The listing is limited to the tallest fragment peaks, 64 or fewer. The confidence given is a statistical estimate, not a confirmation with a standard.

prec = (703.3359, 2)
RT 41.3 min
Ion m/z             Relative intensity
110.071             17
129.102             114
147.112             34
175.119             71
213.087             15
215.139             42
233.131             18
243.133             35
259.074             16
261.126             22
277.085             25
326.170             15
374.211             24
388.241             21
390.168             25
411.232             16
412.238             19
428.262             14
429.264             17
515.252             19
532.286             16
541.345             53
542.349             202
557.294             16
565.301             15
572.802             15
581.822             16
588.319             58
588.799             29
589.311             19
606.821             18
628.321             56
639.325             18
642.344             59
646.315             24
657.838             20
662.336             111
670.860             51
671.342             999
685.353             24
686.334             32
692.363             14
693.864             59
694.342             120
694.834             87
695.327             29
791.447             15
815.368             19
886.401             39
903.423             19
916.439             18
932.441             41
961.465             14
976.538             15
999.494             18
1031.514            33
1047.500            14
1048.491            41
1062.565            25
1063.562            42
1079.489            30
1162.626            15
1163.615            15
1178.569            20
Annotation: 175.119 (y1), 388.241 (y3), 588.319 (y5), 903.423 (y8), 565.301 (y10²⁺), 277.085 (b2), 390.168 (b3), 815.368 (y7-NH3), 886.401 (y8-NH3), 213.087 (b2-CH4SO), 259.074 (b2-H2O), 326.170 (b3-CH4SO), 671.342 (precursor-CH4SO²⁺), 694.342 (precursor-H2O²⁺)
Suggested sequence: EM(+15.99)ILAEDAEGRR
Confidence: highly likely
PTMs: oxidation on M2 | Formula: C56H96N18O22S | Calculated monoisotopic mass: 1404.6667 Da | Precursor error: -6.7 ppm | Cleavages seen: 6 of 11 | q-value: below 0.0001 | Observed mass: 1404.657 Da

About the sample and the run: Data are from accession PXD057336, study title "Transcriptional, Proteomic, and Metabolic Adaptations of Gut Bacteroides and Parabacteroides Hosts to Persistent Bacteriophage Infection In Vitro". The study asks how gut Bacteroides and Parabacteroides hosts adapt to persistent phage infection (crAss-like and other phages), allowing phage and host to coexist. Four phage-host pairs were serially co-cultured with phage, or without phage as controls, for 5 days in FAB medium, with 4 biological replicates each. Cell pellets and culture supernatants were collected at mid-log phase on day 5 for proteomics. The proteins underwent trypsin digestion. Acquired on Orbitrap Exploris 480 with HCD.